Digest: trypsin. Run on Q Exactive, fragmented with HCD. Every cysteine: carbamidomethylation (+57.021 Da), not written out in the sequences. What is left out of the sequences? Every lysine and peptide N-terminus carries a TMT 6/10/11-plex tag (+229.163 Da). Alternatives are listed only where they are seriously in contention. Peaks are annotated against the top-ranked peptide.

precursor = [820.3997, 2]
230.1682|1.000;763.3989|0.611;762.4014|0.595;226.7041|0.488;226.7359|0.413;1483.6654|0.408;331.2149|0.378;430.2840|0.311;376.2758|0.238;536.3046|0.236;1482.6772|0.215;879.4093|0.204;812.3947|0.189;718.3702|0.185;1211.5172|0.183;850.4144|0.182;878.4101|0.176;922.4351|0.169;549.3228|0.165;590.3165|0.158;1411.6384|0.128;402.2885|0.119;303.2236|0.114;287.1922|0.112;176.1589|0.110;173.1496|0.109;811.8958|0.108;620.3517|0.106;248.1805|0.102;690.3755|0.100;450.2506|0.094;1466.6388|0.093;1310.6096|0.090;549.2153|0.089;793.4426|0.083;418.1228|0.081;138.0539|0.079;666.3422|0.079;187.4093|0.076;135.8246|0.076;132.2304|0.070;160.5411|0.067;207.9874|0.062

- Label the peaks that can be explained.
  whole tag at 230.1682 | y4 at 762.4014 | b1 at 331.2149 | b2 at 430.2840 | y1 at 376.2758 | y2 at 536.3046 | prec-NH3^2+ isotope at 812.3947 | b4 at 718.3702 | a5 at 850.4144 | b5 at 878.4101 | y5 at 922.4351 | b3 at 590.3165 | a2 at 402.2885 | a1 at 303.2236 | prec-NH3^2+ at 811.8958 | a4 at 690.3755

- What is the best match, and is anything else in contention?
  TVCQCPECK
How sure: almost certain, 99%

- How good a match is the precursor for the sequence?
  Compared with the calculated m/z (820.4040), the error amounts to -5.2 ppm.

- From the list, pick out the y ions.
  y1, y2, y4 and y5.

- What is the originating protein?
  Vacuolar-sorting receptor 1 (VSR1, P93026), residues 520 to 528 (other genes whose proteins hold it: 2).

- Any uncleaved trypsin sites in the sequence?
  There are none.